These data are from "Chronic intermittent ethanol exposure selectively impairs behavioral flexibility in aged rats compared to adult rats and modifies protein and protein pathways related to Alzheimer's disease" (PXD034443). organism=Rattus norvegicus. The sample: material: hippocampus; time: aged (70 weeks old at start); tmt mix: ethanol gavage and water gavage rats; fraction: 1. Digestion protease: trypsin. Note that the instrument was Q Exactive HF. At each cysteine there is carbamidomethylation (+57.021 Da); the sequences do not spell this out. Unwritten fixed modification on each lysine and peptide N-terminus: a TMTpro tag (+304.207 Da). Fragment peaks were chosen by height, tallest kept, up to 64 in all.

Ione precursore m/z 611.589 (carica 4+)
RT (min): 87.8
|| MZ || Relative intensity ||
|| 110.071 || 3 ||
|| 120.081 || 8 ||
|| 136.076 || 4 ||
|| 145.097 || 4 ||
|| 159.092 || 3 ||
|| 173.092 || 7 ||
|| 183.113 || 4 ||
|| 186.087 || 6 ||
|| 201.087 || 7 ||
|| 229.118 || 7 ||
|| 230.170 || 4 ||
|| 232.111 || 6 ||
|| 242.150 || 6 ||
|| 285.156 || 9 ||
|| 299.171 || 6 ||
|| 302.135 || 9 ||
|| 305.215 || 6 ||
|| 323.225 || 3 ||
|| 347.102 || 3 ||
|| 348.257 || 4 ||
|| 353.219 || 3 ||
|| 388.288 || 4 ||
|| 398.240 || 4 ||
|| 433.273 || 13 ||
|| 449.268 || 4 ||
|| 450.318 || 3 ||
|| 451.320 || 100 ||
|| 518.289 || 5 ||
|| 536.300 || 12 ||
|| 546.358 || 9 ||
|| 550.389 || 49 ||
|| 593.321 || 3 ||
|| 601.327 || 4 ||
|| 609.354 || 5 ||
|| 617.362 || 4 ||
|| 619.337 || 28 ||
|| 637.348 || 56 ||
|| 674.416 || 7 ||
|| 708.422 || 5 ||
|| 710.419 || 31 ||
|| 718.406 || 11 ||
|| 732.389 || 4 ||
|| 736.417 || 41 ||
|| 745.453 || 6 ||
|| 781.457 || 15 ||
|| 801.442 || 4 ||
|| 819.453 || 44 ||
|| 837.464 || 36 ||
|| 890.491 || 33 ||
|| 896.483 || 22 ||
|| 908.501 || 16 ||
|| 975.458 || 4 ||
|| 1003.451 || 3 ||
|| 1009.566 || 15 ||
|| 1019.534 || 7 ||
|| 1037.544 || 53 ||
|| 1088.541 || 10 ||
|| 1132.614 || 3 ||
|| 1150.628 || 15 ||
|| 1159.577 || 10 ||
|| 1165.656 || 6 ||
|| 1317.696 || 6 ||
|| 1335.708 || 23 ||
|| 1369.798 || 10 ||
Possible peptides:
- SGSTVTAEIQGVIDACVK: 99%
Calculated mass: 2442.3285 Da
Backbone bonds with an ion: 16 of 17
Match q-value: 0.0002
Source protein: AP-3 complex subunit mu-2 (Ap3m2, P53678)
Protein positions: 194-211
Protein's organism: Rattus norvegicus
Observed mass: 2442.327 Da
Residues the ladder does not order: S1-G2
Assignments: int. TA-CO (145.097), int. TA (173.092), int. QG (186.087), int. AE (201.087), int. ID (229.118), int. IQ (242.150), int. QGV (285.156), int. IQG (299.171), int. TAE (302.135), cleaved tag (305.215), int. DAC (347.102), int. IQGV (398.240), b2 (449.268), y1 (451.320), b3-H2O (518.289), b3 (536.300), y2 (550.389), a4 (609.354), b4-H2O (619.337), b4 (637.348), a5 (708.422), y3 (710.419), b5-H2O (718.406), b5 (736.417), y4 (781.457), b6-H2O (819.453), b6 (837.464), b7-H2O (890.491), y5 (896.483), b7 (908.501), y6 (1009.566), b8-H2O (1019.534), b8 (1037.544), b9-H2O (1132.614), b9 (1150.628), y8 (1165.656), b11-H2O (1317.696), b11 (1335.708)